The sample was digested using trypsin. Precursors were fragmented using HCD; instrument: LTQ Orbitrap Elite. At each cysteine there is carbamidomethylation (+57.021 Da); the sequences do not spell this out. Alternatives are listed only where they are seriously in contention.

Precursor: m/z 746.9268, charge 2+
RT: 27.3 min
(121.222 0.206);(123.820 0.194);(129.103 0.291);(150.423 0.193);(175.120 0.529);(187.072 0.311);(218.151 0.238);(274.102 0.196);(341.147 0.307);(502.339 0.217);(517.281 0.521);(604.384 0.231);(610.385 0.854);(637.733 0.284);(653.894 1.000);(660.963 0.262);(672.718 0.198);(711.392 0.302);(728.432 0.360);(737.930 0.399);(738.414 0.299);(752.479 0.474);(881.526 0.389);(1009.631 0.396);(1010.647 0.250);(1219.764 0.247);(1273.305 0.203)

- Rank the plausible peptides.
  GESPIKEHLLLTR
Certainty: 99%
Competing matches: nothing close

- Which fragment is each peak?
    175.120 y1
  502.339 y4
  752.479 y6
  881.526 y7
  1009.631 y8
  1219.764 y10
  610.385 y10^2+
  653.894 y11^2+
  187.072 b2
  274.102 b3
  737.930 prec-18^2+
  738.414 prec-17^2+

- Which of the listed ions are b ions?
  b2 and b3.